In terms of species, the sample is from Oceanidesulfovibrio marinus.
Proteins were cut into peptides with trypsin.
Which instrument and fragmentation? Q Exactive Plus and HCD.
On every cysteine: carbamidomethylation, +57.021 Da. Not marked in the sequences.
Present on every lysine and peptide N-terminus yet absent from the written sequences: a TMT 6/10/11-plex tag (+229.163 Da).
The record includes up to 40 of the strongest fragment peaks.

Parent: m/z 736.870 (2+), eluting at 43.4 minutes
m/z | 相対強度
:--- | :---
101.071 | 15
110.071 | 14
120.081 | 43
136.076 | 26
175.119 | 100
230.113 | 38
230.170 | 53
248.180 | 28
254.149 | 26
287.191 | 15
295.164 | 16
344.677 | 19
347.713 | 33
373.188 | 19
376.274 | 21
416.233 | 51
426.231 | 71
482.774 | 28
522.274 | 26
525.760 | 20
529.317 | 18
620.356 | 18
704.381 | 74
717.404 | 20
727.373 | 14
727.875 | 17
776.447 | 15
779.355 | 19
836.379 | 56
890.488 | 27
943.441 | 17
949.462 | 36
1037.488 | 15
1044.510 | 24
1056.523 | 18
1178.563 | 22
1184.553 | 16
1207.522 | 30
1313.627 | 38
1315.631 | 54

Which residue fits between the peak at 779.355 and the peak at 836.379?
The gap comes to 57.024. The residue that fits is glycine (G), residue mass 57.021.

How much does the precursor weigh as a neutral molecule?
Take the m/z, subtract 1.00728, multiply what remains by 2, and you get 1471.725 Da.

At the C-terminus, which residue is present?
The residue is tyrosine (Y).

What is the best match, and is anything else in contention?
YEPCGLTQIY (0.99)

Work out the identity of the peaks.
imm Q: 101.071
imm Y: 136.076
whole tag: 230.170
y2: 295.164
b2: 522.274
b4: 779.355
b5: 836.379
b6: 949.462
b8: 1178.563

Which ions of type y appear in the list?
y2.

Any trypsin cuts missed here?
No missed sites.

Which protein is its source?
Glycogen synthase (glgA, A0ABX6NBJ3), residues 387 to 396.